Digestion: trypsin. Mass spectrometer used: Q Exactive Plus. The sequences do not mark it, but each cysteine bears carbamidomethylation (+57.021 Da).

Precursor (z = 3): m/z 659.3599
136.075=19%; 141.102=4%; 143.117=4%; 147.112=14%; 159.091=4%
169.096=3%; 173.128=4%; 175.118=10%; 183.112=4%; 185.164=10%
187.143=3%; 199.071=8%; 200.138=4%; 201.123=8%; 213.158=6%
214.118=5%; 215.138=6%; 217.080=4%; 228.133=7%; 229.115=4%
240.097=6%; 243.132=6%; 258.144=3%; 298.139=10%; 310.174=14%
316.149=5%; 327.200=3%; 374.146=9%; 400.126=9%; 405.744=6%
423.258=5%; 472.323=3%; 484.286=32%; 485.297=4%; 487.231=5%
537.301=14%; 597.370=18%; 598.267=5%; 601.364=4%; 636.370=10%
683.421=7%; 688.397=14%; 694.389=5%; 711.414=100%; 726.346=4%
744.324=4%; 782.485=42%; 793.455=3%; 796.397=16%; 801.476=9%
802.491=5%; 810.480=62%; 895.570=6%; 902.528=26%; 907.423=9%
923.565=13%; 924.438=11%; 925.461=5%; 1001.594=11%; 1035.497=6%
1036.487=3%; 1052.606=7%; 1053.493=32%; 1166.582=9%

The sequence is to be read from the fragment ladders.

The 3+ precursor ion, m/z 659.3599, has neutral mass 1975.058 Da.

y ladder from the C-terminus, baseline water + proton = 19.018:
y1 147.112: +128.094 = K
y2 310.174: +163.062 = Y
y3 423.258: +113.084 = L/I
y4 537.301: +114.043 = N
y5 636.370: +99.069 = V
y6 796.397: +160.027 = C(+57.02)
y8 1053.493: +257.096 = a gap that fits C(+57.02) + P, or E + Q (order open)
y9 1166.582: +113.089 = L/I
The last y ion falls 809.48 short of MH+, which corresponds to a gap, not read here

b series, reading in from the N-terminus, initial value a proton (1.007):
b? 484.286: +483.279 = a gap, not read here
b? 597.370: +113.084 = L/I
b? 711.414: +114.044 = N
b? 810.480: +99.066 = V
b? 923.565: +113.085 = L/I
b? 1052.606: +129.041 = E

The complement of y 796.397 lies 128.07 from b 1052.606: Q

Reading, N- to C-terminus: [gap 483.279]LNVLEQCVNLYK (unresolved stretches are given as masses). Any L could be I.

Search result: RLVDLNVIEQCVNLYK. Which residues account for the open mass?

483.279 = RLVD (calculated 483.281)
The whole peptide comes to 1975.056 Da, against 1975.058 measured.

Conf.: 99%
Fragment assignments: {"147.11": "y1", "310.17": "y2", "423.26": "y3", "537.30": "y4", "636.37": "y5", "796.40": "y6", "1053.49": "y8", "1166.58": "y9", "484.29": "b4", "597.37": "b5", "711.41": "b6", "810.48": "b7", "405.74": "b7(2+)", "923.57": "b8", "1052.61": "b9", "907.42": "y7-NH3", "1035.50": "y8-H2O", "694.39": "b6-NH3", "793.46": "b7-NH3", "683.42": "a6", "782.49": "a7", "895.57": "a8", "185.16": "internal-LV-CO", "200.14": "internal-LN-CO", "201.12": "internal-DL-CO", "213.16": "internal-LV", "214.12": "internal-NV", "215.14": "internal-IE-CO", "228.13": "internal-LN", "229.12": "internal-DL", "243.13": "internal-IE", "327.20": "internal-LNV", "374.15": "internal-CVN", "487.23": "internal-CVNL", "136.08": "Imm-Y"}